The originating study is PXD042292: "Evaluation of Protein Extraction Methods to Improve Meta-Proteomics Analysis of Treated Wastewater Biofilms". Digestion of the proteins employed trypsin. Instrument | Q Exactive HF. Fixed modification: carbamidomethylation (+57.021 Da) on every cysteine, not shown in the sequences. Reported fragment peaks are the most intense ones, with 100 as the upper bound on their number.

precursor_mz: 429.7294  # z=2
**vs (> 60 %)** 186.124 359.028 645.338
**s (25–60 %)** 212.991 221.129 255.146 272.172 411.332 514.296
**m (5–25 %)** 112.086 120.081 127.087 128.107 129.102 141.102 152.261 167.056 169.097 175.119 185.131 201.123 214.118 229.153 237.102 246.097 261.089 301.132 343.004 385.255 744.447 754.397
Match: NVMEIPR 99%
Mods: none; Formula: C36H63N11O11S; Explained intensity: 43%; Bond coverage: 5 of 6; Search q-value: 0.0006; Precursor neutral mass: 857.444 Da; Residues whose order the peaks leave open: N1-V2
Labelled peaks: 175.119 is y1 +R | 272.172 is y2 +P | 385.255 is y3 +I | 514.296 is y4 +E | 645.338 is y5 +M | 214.118 is b2 +NV | 255.146 is y2-NH3 | 186.124 is a2 | 261.089 is internal ME | 112.086 is imm(R-NH3)